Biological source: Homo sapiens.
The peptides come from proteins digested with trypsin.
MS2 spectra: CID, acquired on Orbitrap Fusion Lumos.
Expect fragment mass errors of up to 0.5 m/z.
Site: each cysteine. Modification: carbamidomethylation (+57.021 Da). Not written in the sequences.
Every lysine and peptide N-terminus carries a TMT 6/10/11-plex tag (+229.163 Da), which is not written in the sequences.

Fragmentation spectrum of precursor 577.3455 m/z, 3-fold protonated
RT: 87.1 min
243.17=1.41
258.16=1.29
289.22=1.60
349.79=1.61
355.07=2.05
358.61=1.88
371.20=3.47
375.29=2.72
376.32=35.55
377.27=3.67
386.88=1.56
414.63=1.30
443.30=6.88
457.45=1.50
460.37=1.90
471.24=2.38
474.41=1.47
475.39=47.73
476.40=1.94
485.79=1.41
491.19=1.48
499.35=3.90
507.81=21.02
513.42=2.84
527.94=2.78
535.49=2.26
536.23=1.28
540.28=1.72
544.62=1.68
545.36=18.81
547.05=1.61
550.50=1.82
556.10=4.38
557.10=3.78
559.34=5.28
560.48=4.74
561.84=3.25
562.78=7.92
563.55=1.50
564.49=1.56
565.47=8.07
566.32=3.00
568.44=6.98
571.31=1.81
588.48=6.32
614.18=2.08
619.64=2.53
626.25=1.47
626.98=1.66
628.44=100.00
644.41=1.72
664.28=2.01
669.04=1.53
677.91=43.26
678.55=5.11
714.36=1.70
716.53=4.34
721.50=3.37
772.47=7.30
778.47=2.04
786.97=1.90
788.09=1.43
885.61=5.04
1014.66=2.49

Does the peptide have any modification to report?
No, there is none to report.

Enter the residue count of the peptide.
A total of 11 residues.

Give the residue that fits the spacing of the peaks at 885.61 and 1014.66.
With a residue mass of 129.04, glutamate (E) matches the gap of 129.05.

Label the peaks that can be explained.
y1 at 376.32, y2 at 475.39, y3 at 588.48, y4 at 716.53, b5 at 772.47, b6 at 885.61, b6(2+) at 443.30, b7 at 1014.66, b7(2+) at 507.81, b9(2+) at 628.44, b10(2+) at 677.91, a3 at 545.36, y1 isotope at 377.27, y2 isotope at 476.40

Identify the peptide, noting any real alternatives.
QQSAQLEQLVK
Match confidence: very high

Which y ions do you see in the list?
y1, y2, y3 and y4.

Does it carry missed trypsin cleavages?
It has none.

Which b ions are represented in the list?
b5, b6, b7, b9 and b10.

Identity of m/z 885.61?
The peak at m/z 885.61 is b6: the first 6 residues (QQSAQL), charge 1+.